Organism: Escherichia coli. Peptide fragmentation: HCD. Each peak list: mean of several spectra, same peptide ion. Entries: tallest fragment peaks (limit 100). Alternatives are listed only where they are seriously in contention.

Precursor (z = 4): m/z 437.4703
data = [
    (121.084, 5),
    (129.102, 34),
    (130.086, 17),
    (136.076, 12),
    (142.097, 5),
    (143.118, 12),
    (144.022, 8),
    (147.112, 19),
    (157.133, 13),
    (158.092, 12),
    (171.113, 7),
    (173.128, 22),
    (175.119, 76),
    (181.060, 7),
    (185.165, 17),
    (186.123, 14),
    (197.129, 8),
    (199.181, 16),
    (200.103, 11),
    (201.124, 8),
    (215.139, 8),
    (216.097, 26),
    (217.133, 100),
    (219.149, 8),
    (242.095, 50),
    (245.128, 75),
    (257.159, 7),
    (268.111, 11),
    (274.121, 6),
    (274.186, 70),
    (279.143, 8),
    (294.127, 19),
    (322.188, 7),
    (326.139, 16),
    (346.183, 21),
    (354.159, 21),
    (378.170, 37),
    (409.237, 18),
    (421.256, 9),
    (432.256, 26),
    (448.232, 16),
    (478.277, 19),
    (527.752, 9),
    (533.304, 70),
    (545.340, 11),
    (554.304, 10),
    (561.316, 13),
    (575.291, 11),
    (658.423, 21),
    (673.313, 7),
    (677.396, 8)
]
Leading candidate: KEGIHTC[+57.0215]LDTNGFVR 0.90
Mods: carbamidomethylation on C7
Chemical formula: C74H119N23O24S
Monoisotopic mass: 1745.8519 Da
Share of listed intensity explained: 19%
Species: Escherichia coli
What each peak is: 175.12 = y1 | 257.16 = y2-NH3 | 274.19 = y2 | 421.26 = y3 | 478.28 = y4 | 527.75 = b9²⁺ | 575.29 = y5-NH3